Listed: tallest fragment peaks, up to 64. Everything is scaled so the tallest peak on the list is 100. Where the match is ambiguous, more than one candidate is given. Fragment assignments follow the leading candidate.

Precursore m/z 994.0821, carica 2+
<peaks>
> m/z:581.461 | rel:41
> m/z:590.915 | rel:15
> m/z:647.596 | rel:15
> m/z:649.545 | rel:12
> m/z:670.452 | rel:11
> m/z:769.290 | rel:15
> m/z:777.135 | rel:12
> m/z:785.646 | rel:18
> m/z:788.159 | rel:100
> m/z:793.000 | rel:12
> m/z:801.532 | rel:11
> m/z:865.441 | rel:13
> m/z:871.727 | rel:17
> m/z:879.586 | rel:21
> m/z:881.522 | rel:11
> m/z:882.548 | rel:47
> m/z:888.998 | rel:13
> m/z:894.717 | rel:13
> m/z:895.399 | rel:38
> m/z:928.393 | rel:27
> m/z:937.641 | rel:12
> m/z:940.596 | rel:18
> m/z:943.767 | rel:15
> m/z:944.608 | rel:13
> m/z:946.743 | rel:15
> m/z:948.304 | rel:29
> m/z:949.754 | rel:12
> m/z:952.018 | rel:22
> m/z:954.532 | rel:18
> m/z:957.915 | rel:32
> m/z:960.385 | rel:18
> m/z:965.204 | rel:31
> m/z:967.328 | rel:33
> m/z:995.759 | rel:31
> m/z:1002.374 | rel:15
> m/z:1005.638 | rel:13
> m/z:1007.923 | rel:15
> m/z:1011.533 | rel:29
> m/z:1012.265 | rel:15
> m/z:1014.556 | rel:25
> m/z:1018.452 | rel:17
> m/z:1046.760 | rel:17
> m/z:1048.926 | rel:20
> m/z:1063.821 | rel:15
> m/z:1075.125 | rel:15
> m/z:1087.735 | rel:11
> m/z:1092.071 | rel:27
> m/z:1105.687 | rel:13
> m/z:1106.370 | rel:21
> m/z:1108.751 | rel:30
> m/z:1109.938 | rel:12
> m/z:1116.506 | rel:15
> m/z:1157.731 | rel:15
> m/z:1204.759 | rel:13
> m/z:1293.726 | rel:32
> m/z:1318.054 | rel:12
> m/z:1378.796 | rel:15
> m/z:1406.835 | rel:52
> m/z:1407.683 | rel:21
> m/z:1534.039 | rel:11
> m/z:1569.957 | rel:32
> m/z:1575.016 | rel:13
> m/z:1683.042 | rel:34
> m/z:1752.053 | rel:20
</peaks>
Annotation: 1105.687 [y10], 1204.759 [y11 +V], 1575.016 [y14 +TRL], 888.998 [y16(2+) +SD], 882.548 [b8], 1293.726 [b12], 1406.835 [b13 +I], 1569.957 [b14 +Y], 1683.042 [b15 +L], 1752.053 [b16-H2O]
Possible identities:
1. LPSDTRLVLLNAIYLSAK (prob. 0.90)
Elemental formula: C91H155N23O26 | Error: -0.9 ppm | Share of listed intensity explained: 20% | Bond coverage: 8 of 17 | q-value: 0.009

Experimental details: The sample was prepared from Homo sapiens. The sample: material: tumor tissue; clinical group: clear cell renal cell carcinoma; extract: HLA class II peptides (Tü39 and L243 immunoprecipitation). Peptides analyzed as is, no protease digest. Run on LTQ Orbitrap, fragmented with CID.